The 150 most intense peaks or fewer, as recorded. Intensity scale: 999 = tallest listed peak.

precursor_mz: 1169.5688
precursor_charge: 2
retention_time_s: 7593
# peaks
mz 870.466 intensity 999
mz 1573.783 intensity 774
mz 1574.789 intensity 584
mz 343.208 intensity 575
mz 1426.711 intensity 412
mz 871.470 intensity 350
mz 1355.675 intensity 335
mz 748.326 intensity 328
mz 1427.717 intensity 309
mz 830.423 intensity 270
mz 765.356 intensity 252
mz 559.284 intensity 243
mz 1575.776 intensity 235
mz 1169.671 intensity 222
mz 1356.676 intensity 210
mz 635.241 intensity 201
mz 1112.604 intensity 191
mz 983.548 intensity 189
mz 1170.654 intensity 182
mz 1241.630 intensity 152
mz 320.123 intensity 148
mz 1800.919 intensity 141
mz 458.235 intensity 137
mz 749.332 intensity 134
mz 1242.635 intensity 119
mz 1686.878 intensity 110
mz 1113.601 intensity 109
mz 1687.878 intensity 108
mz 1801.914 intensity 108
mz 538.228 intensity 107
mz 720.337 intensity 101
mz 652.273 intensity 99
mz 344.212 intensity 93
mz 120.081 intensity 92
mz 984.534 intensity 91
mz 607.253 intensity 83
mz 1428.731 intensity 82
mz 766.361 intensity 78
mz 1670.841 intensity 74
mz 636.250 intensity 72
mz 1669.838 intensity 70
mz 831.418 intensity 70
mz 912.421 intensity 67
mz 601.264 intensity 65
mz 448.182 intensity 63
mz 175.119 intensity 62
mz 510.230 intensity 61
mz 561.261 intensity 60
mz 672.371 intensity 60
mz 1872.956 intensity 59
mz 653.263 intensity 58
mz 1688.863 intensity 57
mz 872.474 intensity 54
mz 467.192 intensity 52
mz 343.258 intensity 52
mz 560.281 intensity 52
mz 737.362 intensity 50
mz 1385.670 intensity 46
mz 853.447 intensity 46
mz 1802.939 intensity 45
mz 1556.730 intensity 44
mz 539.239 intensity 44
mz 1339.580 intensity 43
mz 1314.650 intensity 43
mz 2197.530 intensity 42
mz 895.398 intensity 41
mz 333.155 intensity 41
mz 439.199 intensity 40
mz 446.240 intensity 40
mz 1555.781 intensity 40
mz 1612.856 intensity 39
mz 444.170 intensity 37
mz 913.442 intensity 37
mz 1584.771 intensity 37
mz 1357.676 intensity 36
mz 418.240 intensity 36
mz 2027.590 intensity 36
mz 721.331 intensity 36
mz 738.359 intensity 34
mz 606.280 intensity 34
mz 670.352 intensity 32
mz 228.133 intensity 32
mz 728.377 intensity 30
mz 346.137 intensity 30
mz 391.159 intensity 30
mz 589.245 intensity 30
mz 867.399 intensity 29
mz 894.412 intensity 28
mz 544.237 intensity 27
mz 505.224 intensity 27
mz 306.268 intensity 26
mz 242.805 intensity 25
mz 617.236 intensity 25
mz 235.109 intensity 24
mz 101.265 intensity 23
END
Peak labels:
- y1, 175.119
- y3, 343.208
- y4, 458.235
- y5, 559.284
- y6, 672.371
- y8, 870.466
- y9, 983.548
- y10, 1112.604
- y11, 1241.630
- y12, 1355.675
- y13, 1426.711
- y14, 1573.783
- y15, 1686.878
- y16, 1800.919
- b3, 320.123
- b4, 467.192
- b5, 538.228
- b6, 652.273
- b7, 765.356
- b8, 912.421
- y8-NH3, 853.447
- y14-H2O, 1555.781
- y15-NH3, 1669.838
- b6-NH3, 635.241
- b7-NH3, 748.326
- b8-H2O, 894.412
- b8-NH3, 895.398
- a4, 439.199
- a7, 737.362
- NI internal, 228.133
- FAN internal, 333.155
- ANEE internal, 444.170
- FANI internal, 446.240
- DFAN internal, 448.182
- imm F, 120.081
- y3 isotope, 344.212
- b6-NH3 isotope, 636.250
- a7 isotope, 738.359
- b7-NH3 isotope, 749.332
- b7 isotope, 766.361
- y8 isotope, 871.470
- y8 2nd isotope, 872.474
- y10 isotope, 1113.601
- y11 isotope, 1242.635
- y12 isotope, 1356.676
- y12 2nd isotope, 1357.676
- y13 isotope, 1427.717
- y13 2nd isotope, 1428.731
- y14 isotope, 1574.789
- y15-NH3 isotope, 1670.841
- y15 isotope, 1687.878
- y16 isotope, 1801.914
Interpretation: GFDFANIFANEELPTITDPAR 0.99
Precursor error: -2.0 ppm; Explained intensity: 77%; Cleavages seen: 16 of 20; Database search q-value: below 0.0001; Order taken from the database: G1-D3, P14-T15, P19-A20

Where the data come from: The sample was digested using trypsin. Instrument: Orbitrap Exploris 480; fragmentation: HCD.